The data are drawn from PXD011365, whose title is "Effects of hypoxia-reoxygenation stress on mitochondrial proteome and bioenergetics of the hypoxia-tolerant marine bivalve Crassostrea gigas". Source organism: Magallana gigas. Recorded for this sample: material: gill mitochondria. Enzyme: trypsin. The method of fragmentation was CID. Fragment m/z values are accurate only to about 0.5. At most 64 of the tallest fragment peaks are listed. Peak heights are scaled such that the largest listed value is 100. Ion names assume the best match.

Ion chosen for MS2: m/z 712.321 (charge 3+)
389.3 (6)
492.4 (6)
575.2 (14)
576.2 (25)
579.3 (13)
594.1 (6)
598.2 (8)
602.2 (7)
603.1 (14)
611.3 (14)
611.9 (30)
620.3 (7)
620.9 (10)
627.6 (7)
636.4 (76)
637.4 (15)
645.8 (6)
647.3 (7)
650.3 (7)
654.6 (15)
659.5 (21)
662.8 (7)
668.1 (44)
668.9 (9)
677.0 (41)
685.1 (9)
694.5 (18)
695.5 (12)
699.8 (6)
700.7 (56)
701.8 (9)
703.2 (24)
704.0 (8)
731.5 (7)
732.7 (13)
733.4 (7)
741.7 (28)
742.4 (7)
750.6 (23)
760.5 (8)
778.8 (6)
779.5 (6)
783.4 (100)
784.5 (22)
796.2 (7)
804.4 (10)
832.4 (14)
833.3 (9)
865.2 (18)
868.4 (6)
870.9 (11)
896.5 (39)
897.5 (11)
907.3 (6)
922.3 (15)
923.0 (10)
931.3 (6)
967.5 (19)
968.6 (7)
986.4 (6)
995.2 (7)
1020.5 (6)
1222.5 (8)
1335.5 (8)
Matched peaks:
* 492.4 = y4
* 579.3 = y5 +S
* 636.4 = y6 +G
* 783.4 = y7 +F
* 896.5 = y8 +L
* 967.5 = y9 +A
* 650.3 = y12++ +SNM
* 865.2 = y15++ +WKD
* 620.3 = b10++
* 677.0 = b11++ +L
* 750.6 = b12++ +F
* 389.3 = b3-H2O
* 575.2 = b4-H2O
* 1020.5 = b8-NH3
* 1222.5 = b10-NH3
* 611.3 = b10-H2O++
* 668.1 = b11-H2O++
* 870.9 = b15-H2O++
* 637.4 = y6 13C
* 784.5 = y7 13C
* 897.5 = y8 13C
* 968.6 = y9 13C
Best candidate: QYDWKDSNMALFGSDTEK
Est. probability: 0.99
Modified residues: none
Calculated mass: 2133.9313 Da
Share of listed intensity explained: 50%
Cleavages seen: 8 of 17
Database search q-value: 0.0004
From protein: Actin-modulator (A0A8W8M5G4)
Residues whose order the peaks leave open: Q1-D3, W4-D6, S7-M9, D15-K18